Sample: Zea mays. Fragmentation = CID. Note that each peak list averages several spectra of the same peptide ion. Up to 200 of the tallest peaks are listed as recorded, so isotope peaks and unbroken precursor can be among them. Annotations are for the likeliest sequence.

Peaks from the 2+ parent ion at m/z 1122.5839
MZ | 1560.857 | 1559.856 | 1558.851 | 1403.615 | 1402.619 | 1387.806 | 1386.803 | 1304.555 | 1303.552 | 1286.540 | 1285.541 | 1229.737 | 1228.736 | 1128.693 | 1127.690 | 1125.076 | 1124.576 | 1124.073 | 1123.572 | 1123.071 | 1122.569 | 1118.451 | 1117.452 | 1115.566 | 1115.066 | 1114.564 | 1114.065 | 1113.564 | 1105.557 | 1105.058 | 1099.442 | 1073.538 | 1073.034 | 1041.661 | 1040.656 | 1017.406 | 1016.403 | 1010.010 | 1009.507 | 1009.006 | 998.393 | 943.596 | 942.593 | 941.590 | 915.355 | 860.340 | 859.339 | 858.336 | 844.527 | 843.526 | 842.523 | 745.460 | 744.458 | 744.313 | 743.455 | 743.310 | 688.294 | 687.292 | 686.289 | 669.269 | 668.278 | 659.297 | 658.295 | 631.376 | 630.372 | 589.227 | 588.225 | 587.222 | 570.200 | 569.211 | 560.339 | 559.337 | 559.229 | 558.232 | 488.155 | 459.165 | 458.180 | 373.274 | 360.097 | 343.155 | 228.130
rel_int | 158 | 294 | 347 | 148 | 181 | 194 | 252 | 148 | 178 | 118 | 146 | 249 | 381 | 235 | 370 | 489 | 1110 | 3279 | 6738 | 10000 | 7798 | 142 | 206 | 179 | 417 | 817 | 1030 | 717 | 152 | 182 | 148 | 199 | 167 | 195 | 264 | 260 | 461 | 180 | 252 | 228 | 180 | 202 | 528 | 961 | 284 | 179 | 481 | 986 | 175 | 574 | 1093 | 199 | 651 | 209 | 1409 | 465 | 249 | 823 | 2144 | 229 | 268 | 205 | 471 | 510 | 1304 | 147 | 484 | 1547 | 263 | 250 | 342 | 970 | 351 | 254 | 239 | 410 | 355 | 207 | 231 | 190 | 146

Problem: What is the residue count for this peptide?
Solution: Residues: 22.

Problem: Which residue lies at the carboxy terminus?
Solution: Lysine, written K.

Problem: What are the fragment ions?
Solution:
ion	m/z
y3	373.274
y5	559.337
y6	630.372
y7	743.455
y8	842.523
y9	941.590
y10	1040.656
y11	1127.690
y12	1228.736
y14	1386.803
y16	1558.851
y20(2+)	1009.006
y21(2+)	1073.034
b2	228.130
b3	343.155
b4	458.180
b5	587.222
b6	686.289
b7	743.310
b8	858.336
b9	915.355
b10	1016.403
b11	1117.452
b13	1303.552
b14	1402.619
b5-H2O	569.211
b5-NH3	570.200
b6-H2O	668.278
b6-NH3	669.269
b10-H2O	998.393
b11-H2O	1099.442
b13-H2O	1285.541
a5	559.229
a6	658.295
precursor-H2O(2+)	1113.564
precursor(2+)	1122.569
int. DDE	360.097
int. DDEV	459.165
int. QDDE	488.155
y5+i	560.339
b5+i	588.225
b5+2i	589.227
y6+i	631.376
a6+i	659.297
b6+i	687.292
b6+2i	688.294
b7+i	744.313
y7+i	744.458
y7+2i	745.460
y8+i	843.526
y8+2i	844.527
b8+i	859.339
b8+2i	860.340
y9+i	942.593
y9+2i	943.596
y20(2+)+i	1009.507
y20(2+)+2i	1010.010
b10+i	1017.406
y10+i	1041.661
y21(2+)+i	1073.538
precursor-H2O(2+)+i	1114.065
precursor-H2O(2+)+2i	1114.564
precursor-H2O(2+)+3i	1115.066
b11+i	1118.451
precursor(2+)+i	1123.071
precursor(2+)+2i	1123.572
precursor(2+)+3i	1124.073
y11+i	1128.693
y12+i	1229.737
b13-H2O+i	1286.540
b13+i	1304.555
y14+i	1387.806
b14+i	1403.615
y16+i	1559.856
y16+2i	1560.857

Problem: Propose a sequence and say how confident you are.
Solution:
1) VQDDEVGDGTTSVVVLAGELLK, probability 99%